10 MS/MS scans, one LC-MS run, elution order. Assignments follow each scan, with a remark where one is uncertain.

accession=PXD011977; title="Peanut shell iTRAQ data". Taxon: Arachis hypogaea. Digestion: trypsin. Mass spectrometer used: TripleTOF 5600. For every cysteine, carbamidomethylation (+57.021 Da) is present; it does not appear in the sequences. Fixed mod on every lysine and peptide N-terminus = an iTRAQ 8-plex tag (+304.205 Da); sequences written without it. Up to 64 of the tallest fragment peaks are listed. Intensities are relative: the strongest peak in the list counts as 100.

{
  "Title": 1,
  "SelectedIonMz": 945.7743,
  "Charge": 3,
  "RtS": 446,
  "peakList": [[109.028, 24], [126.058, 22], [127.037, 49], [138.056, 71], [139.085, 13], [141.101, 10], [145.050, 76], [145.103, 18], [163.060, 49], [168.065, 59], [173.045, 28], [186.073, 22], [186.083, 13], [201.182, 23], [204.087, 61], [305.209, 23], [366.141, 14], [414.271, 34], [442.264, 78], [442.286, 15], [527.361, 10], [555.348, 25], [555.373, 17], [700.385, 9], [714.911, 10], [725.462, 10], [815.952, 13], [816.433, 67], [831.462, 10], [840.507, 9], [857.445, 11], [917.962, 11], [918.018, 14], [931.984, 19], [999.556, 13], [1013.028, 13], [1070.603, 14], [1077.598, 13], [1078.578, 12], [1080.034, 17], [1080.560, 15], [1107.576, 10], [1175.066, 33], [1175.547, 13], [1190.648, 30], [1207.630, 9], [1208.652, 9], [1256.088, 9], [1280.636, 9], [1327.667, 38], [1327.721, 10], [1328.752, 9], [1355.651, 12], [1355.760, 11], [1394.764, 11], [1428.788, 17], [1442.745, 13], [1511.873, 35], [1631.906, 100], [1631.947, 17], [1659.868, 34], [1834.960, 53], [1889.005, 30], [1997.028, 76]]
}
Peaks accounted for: -
Candidate: unknown

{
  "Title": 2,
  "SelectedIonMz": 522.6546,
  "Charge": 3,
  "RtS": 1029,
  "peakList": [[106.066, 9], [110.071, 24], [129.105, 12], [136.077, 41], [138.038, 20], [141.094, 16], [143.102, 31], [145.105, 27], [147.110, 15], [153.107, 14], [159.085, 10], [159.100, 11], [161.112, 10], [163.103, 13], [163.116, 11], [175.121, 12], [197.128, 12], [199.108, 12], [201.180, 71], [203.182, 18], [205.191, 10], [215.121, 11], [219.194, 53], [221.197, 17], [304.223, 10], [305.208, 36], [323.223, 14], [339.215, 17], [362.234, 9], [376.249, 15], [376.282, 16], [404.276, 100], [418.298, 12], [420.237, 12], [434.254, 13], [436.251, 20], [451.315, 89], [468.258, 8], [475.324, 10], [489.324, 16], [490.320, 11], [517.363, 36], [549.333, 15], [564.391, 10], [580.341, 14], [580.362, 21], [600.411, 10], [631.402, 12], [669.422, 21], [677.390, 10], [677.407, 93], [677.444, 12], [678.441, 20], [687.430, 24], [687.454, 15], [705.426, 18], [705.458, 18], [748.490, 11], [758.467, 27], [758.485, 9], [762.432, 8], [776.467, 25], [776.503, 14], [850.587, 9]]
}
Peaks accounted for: 451.32 = y(1), 580.36 = y(2), 339.22 = y(3)^2, 776.47 = y(4), 418.30 = b(1), 489.32 = b(2), 677.41 = b(4), 758.47 = y(4)-18
Candidate: IASTLVPEK (80%)

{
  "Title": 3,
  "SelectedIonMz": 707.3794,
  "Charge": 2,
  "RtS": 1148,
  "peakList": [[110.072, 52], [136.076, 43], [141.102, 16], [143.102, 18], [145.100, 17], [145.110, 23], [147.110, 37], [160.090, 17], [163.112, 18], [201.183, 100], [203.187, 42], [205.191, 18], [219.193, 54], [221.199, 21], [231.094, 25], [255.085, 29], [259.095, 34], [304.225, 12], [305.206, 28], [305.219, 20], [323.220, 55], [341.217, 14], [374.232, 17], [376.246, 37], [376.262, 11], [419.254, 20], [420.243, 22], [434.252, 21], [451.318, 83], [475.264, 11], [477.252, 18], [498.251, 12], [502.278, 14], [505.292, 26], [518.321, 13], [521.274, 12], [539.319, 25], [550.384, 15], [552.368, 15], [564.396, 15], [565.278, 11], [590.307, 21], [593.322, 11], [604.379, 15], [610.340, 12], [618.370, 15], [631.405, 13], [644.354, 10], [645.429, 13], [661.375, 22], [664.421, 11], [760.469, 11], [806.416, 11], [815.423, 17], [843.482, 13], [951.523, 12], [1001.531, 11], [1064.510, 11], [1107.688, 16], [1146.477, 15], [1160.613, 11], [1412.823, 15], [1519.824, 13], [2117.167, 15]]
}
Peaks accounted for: -
Candidate: unidentified

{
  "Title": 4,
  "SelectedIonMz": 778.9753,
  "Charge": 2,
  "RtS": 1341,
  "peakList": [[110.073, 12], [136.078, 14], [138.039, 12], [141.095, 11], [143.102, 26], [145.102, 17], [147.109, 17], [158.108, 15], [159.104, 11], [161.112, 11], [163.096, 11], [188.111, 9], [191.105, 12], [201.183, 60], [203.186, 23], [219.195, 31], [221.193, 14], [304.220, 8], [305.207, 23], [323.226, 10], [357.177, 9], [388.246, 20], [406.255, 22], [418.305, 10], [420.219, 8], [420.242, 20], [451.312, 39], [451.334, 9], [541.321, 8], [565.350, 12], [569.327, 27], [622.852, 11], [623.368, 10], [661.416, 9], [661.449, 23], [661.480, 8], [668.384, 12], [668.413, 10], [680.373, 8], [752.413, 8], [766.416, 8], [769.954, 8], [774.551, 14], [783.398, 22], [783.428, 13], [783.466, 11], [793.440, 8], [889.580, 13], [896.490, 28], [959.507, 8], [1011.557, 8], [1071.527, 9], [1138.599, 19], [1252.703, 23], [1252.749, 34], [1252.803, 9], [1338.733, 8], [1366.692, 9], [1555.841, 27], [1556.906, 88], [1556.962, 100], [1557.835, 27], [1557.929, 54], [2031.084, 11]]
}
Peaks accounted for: 451.31 = y(1), 661.45 = y(3), 774.55 = y(4), 889.58 = y(5), 406.26 = b(1), 569.33 = b(2), 668.38 = b(3), 783.43 = b(4), 896.49 = b(5), 541.32 = a(2), 769.95 = parent-18^2, 136.08 = immonium Y
Candidate: TYVDLPLK (75%)

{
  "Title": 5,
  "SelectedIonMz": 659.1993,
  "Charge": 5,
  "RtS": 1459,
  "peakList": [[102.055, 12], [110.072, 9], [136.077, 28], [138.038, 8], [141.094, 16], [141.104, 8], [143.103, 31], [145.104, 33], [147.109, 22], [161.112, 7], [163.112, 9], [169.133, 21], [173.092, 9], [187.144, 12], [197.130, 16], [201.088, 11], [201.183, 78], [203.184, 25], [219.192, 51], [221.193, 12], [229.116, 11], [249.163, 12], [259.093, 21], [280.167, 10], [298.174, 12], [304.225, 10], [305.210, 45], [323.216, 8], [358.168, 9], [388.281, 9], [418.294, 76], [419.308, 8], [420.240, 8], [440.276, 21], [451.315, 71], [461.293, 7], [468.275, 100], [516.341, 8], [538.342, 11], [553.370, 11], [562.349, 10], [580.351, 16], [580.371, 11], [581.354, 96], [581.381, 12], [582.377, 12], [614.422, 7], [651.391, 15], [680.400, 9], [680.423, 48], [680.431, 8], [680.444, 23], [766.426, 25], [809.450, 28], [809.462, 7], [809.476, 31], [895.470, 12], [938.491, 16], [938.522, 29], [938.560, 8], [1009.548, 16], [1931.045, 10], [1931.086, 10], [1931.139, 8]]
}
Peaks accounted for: 451.32 = y(1), 538.34 = y(2), 1931.09 = y(15), 418.29 = b(1), 305.21 = whole tag
Candidate: IPVTITKPVAVTNRPPQVSFSK (60%)

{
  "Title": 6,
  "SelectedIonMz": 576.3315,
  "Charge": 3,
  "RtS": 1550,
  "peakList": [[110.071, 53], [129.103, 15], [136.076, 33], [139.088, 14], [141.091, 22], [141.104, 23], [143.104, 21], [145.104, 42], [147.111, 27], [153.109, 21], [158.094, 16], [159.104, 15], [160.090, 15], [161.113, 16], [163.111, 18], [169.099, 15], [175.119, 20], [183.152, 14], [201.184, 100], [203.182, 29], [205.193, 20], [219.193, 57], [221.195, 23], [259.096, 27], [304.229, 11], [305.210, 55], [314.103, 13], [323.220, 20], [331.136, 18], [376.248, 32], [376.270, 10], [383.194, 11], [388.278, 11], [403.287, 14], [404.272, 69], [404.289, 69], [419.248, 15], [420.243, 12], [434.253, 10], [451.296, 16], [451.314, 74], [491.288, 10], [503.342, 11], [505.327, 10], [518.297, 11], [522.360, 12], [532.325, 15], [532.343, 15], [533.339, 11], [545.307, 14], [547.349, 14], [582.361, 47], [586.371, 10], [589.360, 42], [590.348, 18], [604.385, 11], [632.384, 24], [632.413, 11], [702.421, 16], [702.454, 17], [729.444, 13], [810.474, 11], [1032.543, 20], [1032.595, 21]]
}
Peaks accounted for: 451.31 = y(1), 582.36 = y(2), 810.47 = y(4), 404.29 = b(1), 532.34 = b(2), 589.36 = b(3), 702.45 = b(4), 1032.54 = b(7)
Candidate: VQGLTNDLMK (95%)
Mass error: -10.5 ppm
Protein match: FAM86 N-terminal domain-containing protein (Ahy_A06g027425, A0A445CNL7)

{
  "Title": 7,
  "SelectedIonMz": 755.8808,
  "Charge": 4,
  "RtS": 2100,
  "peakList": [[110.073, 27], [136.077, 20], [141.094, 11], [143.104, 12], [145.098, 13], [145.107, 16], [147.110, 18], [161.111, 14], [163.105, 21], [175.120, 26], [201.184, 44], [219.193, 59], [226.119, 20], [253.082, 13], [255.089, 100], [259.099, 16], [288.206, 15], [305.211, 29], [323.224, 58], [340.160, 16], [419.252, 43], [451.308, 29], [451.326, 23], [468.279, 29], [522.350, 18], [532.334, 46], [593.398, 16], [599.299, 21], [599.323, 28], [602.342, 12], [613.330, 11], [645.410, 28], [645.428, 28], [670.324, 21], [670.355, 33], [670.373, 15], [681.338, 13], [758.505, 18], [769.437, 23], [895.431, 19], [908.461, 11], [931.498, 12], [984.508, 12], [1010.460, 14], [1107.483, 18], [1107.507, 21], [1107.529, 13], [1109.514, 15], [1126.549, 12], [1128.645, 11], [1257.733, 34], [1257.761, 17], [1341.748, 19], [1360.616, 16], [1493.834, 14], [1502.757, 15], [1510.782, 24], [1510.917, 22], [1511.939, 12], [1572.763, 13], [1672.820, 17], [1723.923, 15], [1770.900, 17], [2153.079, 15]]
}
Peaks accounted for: -
Candidate: none found

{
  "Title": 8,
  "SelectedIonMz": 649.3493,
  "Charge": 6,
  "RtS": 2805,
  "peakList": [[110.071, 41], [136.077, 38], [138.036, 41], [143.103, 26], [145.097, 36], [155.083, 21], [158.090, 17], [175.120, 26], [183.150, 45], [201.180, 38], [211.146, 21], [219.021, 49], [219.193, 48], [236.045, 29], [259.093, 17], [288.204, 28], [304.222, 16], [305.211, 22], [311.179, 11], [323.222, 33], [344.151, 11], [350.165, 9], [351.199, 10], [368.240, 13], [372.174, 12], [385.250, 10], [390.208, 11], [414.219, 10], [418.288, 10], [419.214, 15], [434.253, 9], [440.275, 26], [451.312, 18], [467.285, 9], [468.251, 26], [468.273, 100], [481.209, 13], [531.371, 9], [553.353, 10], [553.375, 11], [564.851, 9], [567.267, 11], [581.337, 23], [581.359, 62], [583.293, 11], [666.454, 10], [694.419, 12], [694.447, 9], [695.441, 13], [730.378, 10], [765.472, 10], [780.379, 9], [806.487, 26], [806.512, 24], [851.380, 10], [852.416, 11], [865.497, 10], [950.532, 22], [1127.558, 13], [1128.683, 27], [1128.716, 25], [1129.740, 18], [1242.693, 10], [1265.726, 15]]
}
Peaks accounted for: -
Candidate: not identified

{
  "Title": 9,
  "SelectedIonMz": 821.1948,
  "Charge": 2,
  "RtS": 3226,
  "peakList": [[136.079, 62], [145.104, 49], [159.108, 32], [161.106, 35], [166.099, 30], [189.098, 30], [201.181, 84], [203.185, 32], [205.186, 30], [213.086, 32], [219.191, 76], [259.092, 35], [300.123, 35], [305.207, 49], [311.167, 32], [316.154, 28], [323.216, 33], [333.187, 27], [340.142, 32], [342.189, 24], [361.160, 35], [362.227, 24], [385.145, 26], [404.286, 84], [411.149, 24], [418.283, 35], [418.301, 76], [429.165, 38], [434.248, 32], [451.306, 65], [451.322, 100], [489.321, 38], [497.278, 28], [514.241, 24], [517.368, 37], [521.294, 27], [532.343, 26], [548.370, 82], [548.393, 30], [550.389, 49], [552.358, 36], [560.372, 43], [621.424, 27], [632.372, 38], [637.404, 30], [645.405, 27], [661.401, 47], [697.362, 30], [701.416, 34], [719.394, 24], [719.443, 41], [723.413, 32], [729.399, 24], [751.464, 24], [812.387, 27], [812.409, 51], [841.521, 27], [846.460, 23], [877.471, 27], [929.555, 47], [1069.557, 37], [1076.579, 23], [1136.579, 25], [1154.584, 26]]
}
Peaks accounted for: -
Candidate: no reliable match

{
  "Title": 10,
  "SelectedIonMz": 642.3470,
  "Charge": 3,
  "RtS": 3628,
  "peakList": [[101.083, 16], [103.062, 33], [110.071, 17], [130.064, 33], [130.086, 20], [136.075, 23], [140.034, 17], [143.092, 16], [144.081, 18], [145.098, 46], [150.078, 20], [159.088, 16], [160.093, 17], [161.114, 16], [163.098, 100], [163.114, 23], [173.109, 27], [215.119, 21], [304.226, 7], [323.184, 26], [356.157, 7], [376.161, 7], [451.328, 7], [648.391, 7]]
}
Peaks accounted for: -
Candidate: not identified